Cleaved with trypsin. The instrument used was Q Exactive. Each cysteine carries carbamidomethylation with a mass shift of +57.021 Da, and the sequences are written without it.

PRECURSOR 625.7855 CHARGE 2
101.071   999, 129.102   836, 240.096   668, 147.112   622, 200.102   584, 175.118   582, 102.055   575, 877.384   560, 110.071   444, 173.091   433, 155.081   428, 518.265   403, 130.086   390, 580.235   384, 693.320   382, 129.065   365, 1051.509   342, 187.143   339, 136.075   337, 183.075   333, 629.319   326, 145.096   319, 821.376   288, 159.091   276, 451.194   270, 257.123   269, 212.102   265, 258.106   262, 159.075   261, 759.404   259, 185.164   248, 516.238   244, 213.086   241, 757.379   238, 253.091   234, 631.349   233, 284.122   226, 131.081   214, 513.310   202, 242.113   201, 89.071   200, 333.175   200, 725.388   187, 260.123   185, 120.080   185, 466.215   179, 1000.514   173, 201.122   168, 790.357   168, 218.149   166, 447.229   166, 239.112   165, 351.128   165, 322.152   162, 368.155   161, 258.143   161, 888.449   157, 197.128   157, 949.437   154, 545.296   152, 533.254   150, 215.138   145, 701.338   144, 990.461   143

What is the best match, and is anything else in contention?
ATEQQLEEM[+15.9949]R (prob. 0.99)

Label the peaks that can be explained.
| m/z | ion |
|---|---|
| 101.071 | Imm-Q |
| 102.055 | Imm-E |
| 145.096 | a2 |
| 155.081 | b2-H2O |
| 173.091 | b2 |
| 175.118 | y1 |
| 284.122 | b3-H2O |
| 322.152 | y2 |
| 451.194 | y3 |
| 466.215 | y7-H2O++ |
| 516.238 | y4-CH4SO |
| 580.235 | y4 |
| 629.319 | y5-CH4SO |
| 693.320 | y5 |
| 757.379 | y6-CH4SO |
| 821.376 | y6 |
| 949.437 | y7 |

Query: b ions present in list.
b2.